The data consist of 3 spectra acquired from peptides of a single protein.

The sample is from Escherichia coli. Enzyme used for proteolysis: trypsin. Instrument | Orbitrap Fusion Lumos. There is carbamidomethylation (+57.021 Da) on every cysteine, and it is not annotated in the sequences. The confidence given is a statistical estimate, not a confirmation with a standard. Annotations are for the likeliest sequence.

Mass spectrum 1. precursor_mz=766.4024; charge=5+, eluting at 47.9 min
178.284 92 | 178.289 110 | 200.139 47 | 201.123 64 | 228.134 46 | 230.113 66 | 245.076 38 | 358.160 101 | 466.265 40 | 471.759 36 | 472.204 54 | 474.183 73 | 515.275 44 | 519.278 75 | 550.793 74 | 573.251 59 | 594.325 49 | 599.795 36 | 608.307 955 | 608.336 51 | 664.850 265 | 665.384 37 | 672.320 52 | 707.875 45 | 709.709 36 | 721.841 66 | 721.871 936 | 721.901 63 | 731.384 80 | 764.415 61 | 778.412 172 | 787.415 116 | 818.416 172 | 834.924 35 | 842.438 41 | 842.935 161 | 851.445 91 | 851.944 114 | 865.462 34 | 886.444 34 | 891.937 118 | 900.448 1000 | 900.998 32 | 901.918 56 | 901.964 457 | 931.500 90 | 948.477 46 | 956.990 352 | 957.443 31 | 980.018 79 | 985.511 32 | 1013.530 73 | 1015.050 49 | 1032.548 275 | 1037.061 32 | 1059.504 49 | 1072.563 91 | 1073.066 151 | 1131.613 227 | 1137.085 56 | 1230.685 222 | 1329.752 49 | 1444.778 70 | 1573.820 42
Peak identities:
- y4, 466.265
- y5, 594.325
- y6, 731.384
- y7, 818.416
- y8, 931.500
- y9, 1032.548
- y10, 1131.613
- y11, 1230.685
- y12, 1329.752
- y12++, 665.384
- y13, 1444.778
- y14, 1573.820
- y14++, 787.415
- y15++, 851.445
- y16++, 901.964
- y18++, 1015.050
- y19++, 1072.563
- y20++, 1137.085
- b8++, 471.759
- b9++, 515.275
- b10++, 550.793
- b11++, 608.307
- b12++, 664.850
- b13++, 721.871
- b14++, 778.412
- b14+++, 519.278
- b15++, 842.935
- b16++, 900.448
- b17++, 956.990
- b18++, 1013.530
- b19+++, 709.709
- y15-H2O++, 842.438
- b11-NH3++, 599.795
- b16-NH3++, 891.937
- b17-NH3++, 948.477
- int. IN-CO, 200.139
- int. VT, 201.123
- int. IN, 228.134
- int. TQ, 230.113
- int. ED, 245.076
- int. LED, 358.160
- int. NLED, 472.204
- int. TQED, 474.183
- y15++ 13C, 851.944
- y19++ 13C, 1073.066
Shortlist:
* RRTEITANSADINLEDLITQEDVVVTLSHQGYVK, probability 99%

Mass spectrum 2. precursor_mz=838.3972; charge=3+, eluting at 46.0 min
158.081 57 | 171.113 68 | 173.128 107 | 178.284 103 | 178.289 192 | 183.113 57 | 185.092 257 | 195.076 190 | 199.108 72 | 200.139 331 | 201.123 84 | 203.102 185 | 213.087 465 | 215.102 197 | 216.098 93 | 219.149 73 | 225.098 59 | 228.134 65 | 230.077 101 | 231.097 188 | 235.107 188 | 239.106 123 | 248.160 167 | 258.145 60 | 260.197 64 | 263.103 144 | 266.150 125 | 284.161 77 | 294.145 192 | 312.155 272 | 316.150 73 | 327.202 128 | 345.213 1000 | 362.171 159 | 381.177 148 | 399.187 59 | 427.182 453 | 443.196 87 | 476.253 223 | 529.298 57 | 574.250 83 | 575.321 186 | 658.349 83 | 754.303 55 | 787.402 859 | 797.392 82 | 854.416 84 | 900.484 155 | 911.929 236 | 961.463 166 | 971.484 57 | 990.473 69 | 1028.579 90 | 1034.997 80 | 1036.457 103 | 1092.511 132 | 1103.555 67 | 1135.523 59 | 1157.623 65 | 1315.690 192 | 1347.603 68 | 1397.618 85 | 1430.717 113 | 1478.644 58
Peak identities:
- y2, 248.160
- y3, 345.213
- y4, 476.253
- y5, 575.321
- y7, 787.402
- y8, 900.484
- y9, 1028.579
- y10, 1157.623
- y12, 1315.690
- y12++, 658.349
- y13, 1430.717
- y14++, 797.392
- y15++, 854.416
- y16++, 911.929
- y17++, 961.463
- y18++, 1034.997
- y19++, 1092.511
- b2, 231.097
- y3-H2O, 327.202
- b2-H2O, 213.087
- b3-H2O, 312.155
- b4-H2O, 427.182
- b5-H2O, 574.250
- a2, 203.102
- int. PT-CO, 171.113
- int. TV-CO, 173.128
- int. TV-H2O, 183.113
- int. PT, 199.108
- int. TV, 201.123
- int. VD, 215.102
- int. DN, 230.077
- int. DF-CO, 235.107
- int. EK, 258.145
- int. DF, 263.103
- int. TVD, 316.150
- int. VDF, 362.171
- int. PDVM, 443.196
Shortlist:
* ETVDFVDNYDGTEKIPDVMPTK, probability 99%

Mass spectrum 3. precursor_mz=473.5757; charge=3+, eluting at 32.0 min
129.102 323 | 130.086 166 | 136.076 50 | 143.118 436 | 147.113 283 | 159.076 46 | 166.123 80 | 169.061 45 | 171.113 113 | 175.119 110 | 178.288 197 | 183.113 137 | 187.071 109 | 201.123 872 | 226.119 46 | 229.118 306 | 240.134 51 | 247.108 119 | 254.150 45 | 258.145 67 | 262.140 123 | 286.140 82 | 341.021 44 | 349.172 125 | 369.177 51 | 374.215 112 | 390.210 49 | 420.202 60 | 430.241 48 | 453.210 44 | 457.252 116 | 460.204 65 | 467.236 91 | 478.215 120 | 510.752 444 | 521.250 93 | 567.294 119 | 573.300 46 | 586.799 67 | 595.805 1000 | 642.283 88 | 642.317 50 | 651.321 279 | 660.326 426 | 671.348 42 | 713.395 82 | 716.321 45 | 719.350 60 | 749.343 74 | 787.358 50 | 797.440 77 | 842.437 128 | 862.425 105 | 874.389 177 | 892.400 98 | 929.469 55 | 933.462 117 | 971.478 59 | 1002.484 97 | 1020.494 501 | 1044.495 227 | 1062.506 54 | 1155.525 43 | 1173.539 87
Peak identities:
- y1, 147.113
- y2, 262.140
- y3, 349.172
- y4, 478.215
- y6, 749.343
- y7, 862.425
- y8, 933.462
- y8++, 467.236
- y9, 1020.494
- y9++, 510.752
- y10++, 567.294
- y11++, 595.805
- y12++, 660.326
- b2, 229.118
- b3, 286.140
- y1-H2O, 129.102
- y1-NH3, 130.086
- y4-H2O, 460.204
- y9-H2O, 1002.484
- y11-H2O++, 586.799
- y12-H2O++, 651.321
- a2, 201.123
- a3, 258.145
- int. GI-CO, 143.118
- int. SA, 159.076
- int. EG-H2O, 169.061
- int. GI, 171.113
- int. EG, 187.071
Shortlist:
* VEGISALRDESDK, probability 99%

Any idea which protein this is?
DNA gyrase subunit A (gyrA, P0AES4).

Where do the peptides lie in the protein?
ETVDFVDNYDGTEKIPDVMPTK (141-162), VEGISALRDESDK (286-298), RRTEITANSADINLEDLITQEDVVVTLSHQGYVK (517-550).

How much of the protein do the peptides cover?
69 of 875 amino acid residues (8%).